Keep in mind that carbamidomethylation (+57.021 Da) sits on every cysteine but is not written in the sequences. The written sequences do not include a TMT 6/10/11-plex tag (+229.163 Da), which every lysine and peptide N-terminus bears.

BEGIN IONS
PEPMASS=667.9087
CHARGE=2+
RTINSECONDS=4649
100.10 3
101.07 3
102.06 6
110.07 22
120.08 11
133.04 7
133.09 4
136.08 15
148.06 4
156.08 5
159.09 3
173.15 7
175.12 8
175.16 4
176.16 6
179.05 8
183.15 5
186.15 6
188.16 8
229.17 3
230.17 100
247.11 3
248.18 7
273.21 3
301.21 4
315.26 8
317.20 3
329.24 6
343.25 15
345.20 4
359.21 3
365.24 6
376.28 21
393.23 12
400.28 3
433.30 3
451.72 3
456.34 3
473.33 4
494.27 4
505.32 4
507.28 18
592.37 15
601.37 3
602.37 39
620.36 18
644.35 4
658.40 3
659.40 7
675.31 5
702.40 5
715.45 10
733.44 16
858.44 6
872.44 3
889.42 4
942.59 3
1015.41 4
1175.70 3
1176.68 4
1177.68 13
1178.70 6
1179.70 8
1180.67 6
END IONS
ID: YNILPEK [90%]; YNLLPEK [5%]
Leucine and isoleucine cannot be told apart here.
Modified residues: only the fixed ones; Chemical formula: C57[13C]8H105N11[15N]2O16; Calculated monoisotopic mass: 1333.8011 Da; Bonds covered: 6 of 6; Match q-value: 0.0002
Labelled peaks, taking the likeliest candidate:
- imm E, 102.06
- imm Y, 136.08
- tag ion, 230.17
- a(1), 365.24
- y(1), 376.28
- b(1), 393.23
- y(2), 505.32
- b(2), 507.28
- a(3), 592.37
- y(3), 602.37
- b(3), 620.36
- y(4), 715.45
- b(4), 733.44

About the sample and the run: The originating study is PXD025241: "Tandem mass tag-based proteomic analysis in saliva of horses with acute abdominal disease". Sample organism: Equus caballus. Experimental condition: material: saliva; mixed conditions: acute abdominal disease and healthy horses with pooled internal standard. Protease: trypsin. Data acquired on Q Exactive Plus.